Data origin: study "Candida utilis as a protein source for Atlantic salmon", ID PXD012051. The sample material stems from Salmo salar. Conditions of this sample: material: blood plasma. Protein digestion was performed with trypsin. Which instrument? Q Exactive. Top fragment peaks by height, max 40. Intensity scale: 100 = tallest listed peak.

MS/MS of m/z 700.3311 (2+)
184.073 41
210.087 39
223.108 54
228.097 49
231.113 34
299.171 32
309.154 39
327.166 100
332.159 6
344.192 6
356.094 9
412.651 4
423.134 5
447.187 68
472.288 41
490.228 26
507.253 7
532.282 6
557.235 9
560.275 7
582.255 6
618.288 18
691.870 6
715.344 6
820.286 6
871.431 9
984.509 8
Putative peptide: [+26.0157]-NSVYQPFSDIFG
P(correct): 90%
Mods: an acetaldehyde adduct on the N-terminus; Monoisotopic mass: 1398.6456 Da; Cleavages seen: 6 of 11; Order taken from the database: N1-S2, F7-I10, F11-G12
Identified fragments: 223.11 = y2; 228.10 = b2; 327.17 = b3; 490.23 = b4; 618.29 = b5; 715.34 = b6; 210.09 = b2-H2O; 309.15 = b3-H2O; 299.17 = a3; 332.16 = internal PFS; 447.19 = internal PFSD